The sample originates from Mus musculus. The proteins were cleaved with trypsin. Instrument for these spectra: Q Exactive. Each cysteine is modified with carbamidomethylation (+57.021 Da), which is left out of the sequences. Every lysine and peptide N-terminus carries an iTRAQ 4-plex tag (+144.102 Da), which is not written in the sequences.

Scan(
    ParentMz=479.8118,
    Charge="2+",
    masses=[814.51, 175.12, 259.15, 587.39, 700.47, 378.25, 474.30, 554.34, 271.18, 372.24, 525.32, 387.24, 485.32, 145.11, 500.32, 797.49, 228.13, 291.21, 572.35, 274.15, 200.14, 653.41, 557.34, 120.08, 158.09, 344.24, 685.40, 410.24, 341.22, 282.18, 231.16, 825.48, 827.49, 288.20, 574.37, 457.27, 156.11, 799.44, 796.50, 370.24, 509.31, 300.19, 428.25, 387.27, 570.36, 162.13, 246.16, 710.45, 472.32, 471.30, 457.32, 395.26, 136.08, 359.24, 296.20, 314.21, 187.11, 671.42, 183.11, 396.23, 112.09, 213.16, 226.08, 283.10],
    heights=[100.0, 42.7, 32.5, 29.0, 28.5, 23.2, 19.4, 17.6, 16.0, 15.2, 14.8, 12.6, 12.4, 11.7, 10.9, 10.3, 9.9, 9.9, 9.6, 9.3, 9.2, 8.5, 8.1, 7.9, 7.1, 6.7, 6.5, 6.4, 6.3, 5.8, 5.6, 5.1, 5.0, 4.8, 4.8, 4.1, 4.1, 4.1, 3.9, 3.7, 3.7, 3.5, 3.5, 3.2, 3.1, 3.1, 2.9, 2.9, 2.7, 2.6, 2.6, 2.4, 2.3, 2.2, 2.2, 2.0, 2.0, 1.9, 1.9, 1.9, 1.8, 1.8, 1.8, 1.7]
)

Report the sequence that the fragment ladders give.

With m/z 479.8118 and charge 2+, the precursor has a neutral mass of 957.609 Da.

The y series is read from the C-terminus and starts from water plus a proton (19.018):
y1 175.12: +156.10 = R
y2 288.20: +113.08 = L/I
y3 387.27: +99.07 = V
y4 474.30: +87.03 = S
y5 587.39: +113.09 = L/I
y6 700.47: +113.08 = L/I
Gap from the last y ion to MH+: 258.15 = N with the terminal +144.10

b fragments, read from the N-terminus, starting with one proton (1.007):
b1 259.15: +258.14 = N with the terminal +144.10
b2 372.24: +113.09 = L/I
b3 485.32: +113.08 = L/I
b4 572.35: +87.03 = S
b5 671.42: +99.07 = V
Step from the last b ion to MH+ less water: 269.19 = a mass that would fit L/I + R

We match the spectrum to NILSVLR, calculated mass 957.609 Da. The masses do not tell L from I, so that choice is not read from the ladders.

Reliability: 99%
Fragment matches: 112.09 = Imm-R-NH3, 145.11 = whole tag, 158.09 = y1-NH3, 175.12 = y1, 187.11 = internal SV, 213.16 = internal VL, 231.16 = a1, 259.15 = b1, 271.18 = y2-NH3, 282.18 = internal LSV-H2O, 288.20 = y2, 296.20 = internal ILS-H2O, 300.19 = internal LSV, 314.21 = internal ILS, 344.24 = a2, 370.24 = y3-NH3, 372.24 = b2, 387.27 = y3, 457.27 = y4-NH3, 457.32 = a3, 471.30 = precursor-NH3++, 474.30 = y4, 485.32 = b3, 554.34 = b4-H2O, 570.36 = y5-NH3, 572.35 = b4, 587.39 = y5, 653.41 = b5-H2O, 671.42 = b5, 700.47 = y6